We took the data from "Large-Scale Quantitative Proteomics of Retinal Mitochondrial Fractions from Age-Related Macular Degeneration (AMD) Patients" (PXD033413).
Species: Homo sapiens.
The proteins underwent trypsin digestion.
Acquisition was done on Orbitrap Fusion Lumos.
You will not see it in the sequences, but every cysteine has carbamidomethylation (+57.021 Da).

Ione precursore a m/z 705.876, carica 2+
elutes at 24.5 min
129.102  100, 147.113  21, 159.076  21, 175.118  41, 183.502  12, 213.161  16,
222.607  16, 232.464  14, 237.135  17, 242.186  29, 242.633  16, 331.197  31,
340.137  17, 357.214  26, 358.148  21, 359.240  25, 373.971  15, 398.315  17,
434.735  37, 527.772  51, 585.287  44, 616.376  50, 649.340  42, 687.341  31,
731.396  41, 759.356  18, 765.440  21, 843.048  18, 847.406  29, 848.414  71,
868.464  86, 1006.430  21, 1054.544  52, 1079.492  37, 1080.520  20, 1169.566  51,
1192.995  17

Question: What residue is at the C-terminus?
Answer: That is arginine (R).

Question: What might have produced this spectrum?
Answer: LKDWHDKEAIR
Assignment confidence: 0.99

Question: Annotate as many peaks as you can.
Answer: y1 175.12; b2 242.19; b3 357.21; y3 359.24; y7(2+) 434.74; y8(2+) 527.77; y9(2+) 585.29; y5 616.38; y10(2+) 649.34; y6 731.40; y7 868.46; y8 1054.54; y9 1169.57

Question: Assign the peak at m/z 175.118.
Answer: Peak m/z 175.118 -> y1: the last residue (R), charge 1+.

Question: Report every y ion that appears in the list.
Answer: y1, y3, y5, y6, y7, y8, y9 and y10.

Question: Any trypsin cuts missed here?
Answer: 2, after K2 and K7.

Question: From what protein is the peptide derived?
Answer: Polypeptide N-acetylgalactosaminyltransferase 10 (GALNT10, Q86SR1), residues 71 to 81.